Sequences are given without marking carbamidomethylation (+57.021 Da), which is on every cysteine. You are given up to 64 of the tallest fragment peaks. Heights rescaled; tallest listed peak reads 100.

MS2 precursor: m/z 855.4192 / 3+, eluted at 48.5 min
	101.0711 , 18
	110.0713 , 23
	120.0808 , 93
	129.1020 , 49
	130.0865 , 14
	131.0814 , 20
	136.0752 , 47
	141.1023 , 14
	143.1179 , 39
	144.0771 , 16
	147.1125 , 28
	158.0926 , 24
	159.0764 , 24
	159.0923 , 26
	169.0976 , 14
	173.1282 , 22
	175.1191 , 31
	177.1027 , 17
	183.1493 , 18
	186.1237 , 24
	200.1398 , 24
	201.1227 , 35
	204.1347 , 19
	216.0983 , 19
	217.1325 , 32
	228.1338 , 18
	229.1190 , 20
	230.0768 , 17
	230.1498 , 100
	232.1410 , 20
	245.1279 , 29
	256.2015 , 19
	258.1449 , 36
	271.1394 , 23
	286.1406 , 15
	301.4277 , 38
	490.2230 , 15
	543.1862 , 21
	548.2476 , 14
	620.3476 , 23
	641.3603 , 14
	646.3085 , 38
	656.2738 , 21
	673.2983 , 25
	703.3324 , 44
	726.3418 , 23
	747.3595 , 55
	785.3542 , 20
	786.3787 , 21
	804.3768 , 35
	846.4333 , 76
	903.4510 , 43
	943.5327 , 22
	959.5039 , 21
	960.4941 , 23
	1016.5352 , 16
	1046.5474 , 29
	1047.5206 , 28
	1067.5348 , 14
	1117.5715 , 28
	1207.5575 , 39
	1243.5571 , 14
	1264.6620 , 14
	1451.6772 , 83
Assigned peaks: {"F immonium": 120.0808, "y1-NH3": 158.0926, "y1": 175.1191, "y2": 232.1410, "int. VTG": 258.1449, "y5-H2O++": 286.1406, "y4": 490.2230, "y6": 646.3085, "y7": 747.3595, "y8": 846.4333, "y9": 959.5039, "y10": 1046.5474, "y11": 1117.5715, "y12": 1264.6620}
Candidate peptides:
#1 KNAADMVLLDDNFASIVTGVEEGR (0.90)
Monoisotopic mass: 2563.2588 Da
Mass error: -9.0 ppm
Protein: Sodium/potassium-transporting ATPase subunit alpha (ATP12A, F7DHD7)
Protein positions: 739-762
Protein's organism: Equus caballus
Observed mass: 2563.236 Da
Cleavage: one end was not made by the enzyme

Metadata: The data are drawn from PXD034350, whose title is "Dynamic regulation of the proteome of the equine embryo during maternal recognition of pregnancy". Sample source (organism): Equus caballus. Sample conditions: material: embryo (conceptus). For digestion, trypsin was used. Instrument: Q Exactive HF, HCD.